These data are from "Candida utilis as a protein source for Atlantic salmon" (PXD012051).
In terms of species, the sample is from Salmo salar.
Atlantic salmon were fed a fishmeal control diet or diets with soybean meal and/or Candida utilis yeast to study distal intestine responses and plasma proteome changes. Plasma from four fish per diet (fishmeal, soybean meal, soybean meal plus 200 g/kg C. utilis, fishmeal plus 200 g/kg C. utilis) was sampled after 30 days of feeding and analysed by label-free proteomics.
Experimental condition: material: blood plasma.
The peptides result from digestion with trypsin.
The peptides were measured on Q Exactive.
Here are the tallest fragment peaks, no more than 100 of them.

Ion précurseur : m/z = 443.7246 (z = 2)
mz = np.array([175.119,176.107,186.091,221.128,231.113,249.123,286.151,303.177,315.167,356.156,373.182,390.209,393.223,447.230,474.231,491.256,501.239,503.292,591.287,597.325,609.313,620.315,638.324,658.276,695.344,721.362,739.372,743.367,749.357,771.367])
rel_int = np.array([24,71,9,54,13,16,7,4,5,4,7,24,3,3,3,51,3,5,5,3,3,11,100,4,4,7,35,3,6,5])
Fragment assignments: 638.32 -> y5 | 221.13 -> a2 | 491.26 -> y4 | 739.37 -> y6 | 390.21 -> y3 | 175.12 -> y1 | 249.12 -> b2 | 231.11 -> b2-H2O | 620.32 -> y5-H2O | 373.18 -> y3-NH3 | 286.15 -> y2-NH3 | 721.36 -> y6-H2O | 303.18 -> y2 | 474.23 -> y4-NH3
Best candidate: FTFTSQR, probability 99%
Modified residues: none | Elemental formula: C40H59N11O12 | Monoisotopic mass: 885.4345 Da | Explained intensity: 72% | Backbone bonds with an ion: 6 of 6 | Observed mass: 885.435 Da